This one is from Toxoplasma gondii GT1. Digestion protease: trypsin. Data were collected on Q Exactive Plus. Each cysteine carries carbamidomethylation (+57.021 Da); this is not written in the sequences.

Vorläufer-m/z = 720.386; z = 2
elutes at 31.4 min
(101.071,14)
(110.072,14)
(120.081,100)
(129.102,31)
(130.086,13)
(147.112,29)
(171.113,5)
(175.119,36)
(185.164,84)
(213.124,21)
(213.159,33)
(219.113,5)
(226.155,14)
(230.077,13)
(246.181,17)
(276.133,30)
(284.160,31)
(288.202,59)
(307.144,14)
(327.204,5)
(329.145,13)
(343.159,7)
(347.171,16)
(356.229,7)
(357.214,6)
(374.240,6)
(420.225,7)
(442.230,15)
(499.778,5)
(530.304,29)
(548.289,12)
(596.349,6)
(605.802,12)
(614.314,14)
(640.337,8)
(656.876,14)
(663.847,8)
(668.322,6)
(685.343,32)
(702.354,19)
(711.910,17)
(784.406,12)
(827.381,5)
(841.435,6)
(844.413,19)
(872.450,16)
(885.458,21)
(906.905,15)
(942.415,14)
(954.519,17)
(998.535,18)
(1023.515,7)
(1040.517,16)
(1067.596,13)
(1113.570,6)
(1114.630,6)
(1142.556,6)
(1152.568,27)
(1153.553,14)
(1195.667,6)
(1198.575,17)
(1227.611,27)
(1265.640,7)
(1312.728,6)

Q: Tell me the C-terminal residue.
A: That is lysine (K).

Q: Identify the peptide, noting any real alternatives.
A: IVNDLTVHQLCK, probability 0.99

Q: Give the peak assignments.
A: 185.164 a2; 213.159 b2; 685.343 y5; 129.102 y1-18; 147.112 y1; 1227.611 y10; 885.458 y7; 998.535 y8; 442.230 b4; 101.071 immonium Q; 110.072 immonium H; 307.144 y2; 614.314 y10^2; 329.145 int VND; 130.086 y1-17; 548.289 y4; 605.802 y10-17^2; 784.406 y6; 663.847 y11^2; 343.159 int NDL; 420.225 y3; 1113.570 y9; 668.322 y5-17; 327.204 b3; 499.778 y8^2
Another precursor seems to contribute: KPTEQGTVLLQVK, charge 2, m/z 720.92; its peaks: 226.155 b2; 246.181 y2; 374.240 y3; 841.435 b8; 954.519 b9; 1195.667 b11